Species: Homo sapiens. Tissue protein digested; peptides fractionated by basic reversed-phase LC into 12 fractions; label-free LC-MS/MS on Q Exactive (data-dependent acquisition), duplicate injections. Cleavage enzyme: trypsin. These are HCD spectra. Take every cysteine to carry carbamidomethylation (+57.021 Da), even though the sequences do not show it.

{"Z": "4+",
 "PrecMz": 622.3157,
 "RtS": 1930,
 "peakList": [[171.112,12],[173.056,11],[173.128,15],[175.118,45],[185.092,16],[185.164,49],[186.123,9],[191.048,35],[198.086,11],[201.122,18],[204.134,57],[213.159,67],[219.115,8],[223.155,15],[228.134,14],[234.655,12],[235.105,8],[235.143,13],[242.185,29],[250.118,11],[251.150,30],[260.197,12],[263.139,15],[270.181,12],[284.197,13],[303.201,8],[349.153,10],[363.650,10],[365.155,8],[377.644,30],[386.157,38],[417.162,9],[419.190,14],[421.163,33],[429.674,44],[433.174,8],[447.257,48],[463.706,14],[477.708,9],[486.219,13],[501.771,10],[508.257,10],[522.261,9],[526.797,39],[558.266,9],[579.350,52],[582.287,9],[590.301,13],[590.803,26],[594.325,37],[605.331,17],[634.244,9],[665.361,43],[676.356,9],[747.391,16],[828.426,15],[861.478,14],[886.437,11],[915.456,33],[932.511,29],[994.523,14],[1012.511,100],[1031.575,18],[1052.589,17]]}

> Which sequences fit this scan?
[Carbamyl]-M[Oxidation]EKGEHSIVYLKPSYAFGSVGK
Estimated confidence: almost certain, 99%

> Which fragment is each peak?
y2-18 186.123; b1 191.048; y2 204.134; y3 303.201; b6-17^2 377.644; b6^2 386.157; PSYA internal 419.190; b7-17^2 421.163; b7^2 429.674; y5 447.257; b8-17^2 477.708; b8^2 486.219; y6 594.325; b5 634.244; y7 665.361; y8 828.426; y9 915.456; y10 1012.511